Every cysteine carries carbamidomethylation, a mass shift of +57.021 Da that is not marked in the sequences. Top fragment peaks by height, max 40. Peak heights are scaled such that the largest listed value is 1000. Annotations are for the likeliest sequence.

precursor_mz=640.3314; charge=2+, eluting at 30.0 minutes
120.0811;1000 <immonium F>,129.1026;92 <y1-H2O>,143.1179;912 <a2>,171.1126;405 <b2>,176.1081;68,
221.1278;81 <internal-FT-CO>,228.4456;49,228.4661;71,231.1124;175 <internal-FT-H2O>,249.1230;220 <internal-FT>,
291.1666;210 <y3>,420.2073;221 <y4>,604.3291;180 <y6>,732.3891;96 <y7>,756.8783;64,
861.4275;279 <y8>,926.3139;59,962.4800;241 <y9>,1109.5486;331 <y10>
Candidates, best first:
  AVFTEQALESGK - 0.99
Modifications: none | Formula: C56H90N14O20 | Calculated mass: 1278.6456 Da | Explained intensity: 93% | Bond coverage: 7 of 11 | Source protein: Elongation factor Ts (tsf, B8GWS2) | Location: 219-230 | Protein's organism: Caulobacter vibrioides | Precursor neutral mass: 1278.648 Da

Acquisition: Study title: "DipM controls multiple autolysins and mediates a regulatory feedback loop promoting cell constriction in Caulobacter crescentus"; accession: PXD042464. Sample: Caulobacter vibrioides. Conditions of this sample: strain: NA1000 derivative; material: cells; extract: anti-FLAG co-immunoprecipitation after formaldehyde crosslinking. Proteolysis was carried out with trypsin. Fragmentation by HCD; spectra measured on Q Exactive Plus.